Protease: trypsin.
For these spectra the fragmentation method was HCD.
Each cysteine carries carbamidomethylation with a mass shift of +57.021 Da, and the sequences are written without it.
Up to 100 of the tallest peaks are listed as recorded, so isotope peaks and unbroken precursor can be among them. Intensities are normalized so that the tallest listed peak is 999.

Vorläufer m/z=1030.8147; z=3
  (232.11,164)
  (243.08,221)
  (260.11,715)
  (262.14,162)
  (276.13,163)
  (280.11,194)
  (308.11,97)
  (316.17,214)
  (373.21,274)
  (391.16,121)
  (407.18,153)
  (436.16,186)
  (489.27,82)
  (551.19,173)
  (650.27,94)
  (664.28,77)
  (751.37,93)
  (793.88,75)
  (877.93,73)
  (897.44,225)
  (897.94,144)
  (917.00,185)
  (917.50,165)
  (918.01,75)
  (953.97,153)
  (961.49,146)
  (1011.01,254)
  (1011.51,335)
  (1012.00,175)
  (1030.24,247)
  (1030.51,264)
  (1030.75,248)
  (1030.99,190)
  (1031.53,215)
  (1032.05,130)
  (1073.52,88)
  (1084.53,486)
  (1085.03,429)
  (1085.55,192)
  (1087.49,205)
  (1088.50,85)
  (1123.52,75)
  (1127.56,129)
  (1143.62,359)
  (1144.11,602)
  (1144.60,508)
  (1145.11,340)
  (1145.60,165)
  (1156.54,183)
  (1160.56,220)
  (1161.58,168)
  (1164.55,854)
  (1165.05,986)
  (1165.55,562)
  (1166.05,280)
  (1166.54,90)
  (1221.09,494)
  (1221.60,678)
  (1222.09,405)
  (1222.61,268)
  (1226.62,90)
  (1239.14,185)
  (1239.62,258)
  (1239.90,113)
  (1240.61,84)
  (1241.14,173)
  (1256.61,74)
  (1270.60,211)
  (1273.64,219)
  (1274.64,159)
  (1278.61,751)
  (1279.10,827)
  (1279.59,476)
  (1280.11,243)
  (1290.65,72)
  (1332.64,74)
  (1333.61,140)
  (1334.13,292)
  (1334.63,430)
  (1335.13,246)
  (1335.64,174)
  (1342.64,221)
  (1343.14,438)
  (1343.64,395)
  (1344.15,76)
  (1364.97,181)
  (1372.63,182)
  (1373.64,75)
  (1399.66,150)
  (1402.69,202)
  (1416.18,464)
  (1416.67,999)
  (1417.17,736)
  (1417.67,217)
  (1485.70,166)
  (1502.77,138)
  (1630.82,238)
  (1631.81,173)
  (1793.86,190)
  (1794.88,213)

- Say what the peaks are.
  262.14 → y2
489.27 → y4
1073.52 → y9
1160.56 → y10
1273.64 → y11
1402.69 → y12
1630.82 → y14
1793.86 → y15
897.44 → y15++
953.97 → y16++
1011.01 → y17++
1084.53 → y18++
1164.55 → y19++
1221.09 → y20++
1278.61 → y21++
1342.64 → y22++
1416.18 → y23++
260.11 → b2
407.18 → b3
650.27 → b5
1256.61 → y11-NH3
1333.61 → y22-H2O++
1334.13 → y22-NH3++
232.11 → a2
276.13 → int FQ
280.11 → int CF-CO
308.11 → int CF
436.16 → int CFQ
551.19 → int CFQD
897.94 → y15++ isotope
1011.51 → y17++ isotope
1012.00 → y17++ 2nd isotope
1085.03 → y18++ isotope
1165.05 → y19++ isotope
1165.55 → y19++ 2nd isotope
1166.05 → y19++ 3rd isotope
1221.60 → y20++ isotope
1274.64 → y11 isotope
1334.63 → y22-NH3++ isotope
1335.13 → y22-NH3++ 2nd isotope
1335.64 → y22-NH3++ 3rd isotope
1343.14 → y22++ isotope
1343.64 → y22++ 2nd isotope
1344.15 → y22++ 3rd isotope
1631.81 → y14 isotope
1794.88 → y15 isotope

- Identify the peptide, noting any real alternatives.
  {"VCFQDLCFNLYEVELSNRQGENIDK": 0.99}

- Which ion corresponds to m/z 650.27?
  At m/z 650.27: b5, corresponding to the first 5 residues (VCFQD), charge 1+.

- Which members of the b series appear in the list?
  b2, b3 and b5.

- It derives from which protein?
  Protein TASOR 2 (TASOR2, Q5VWN6), residues 83 to 107.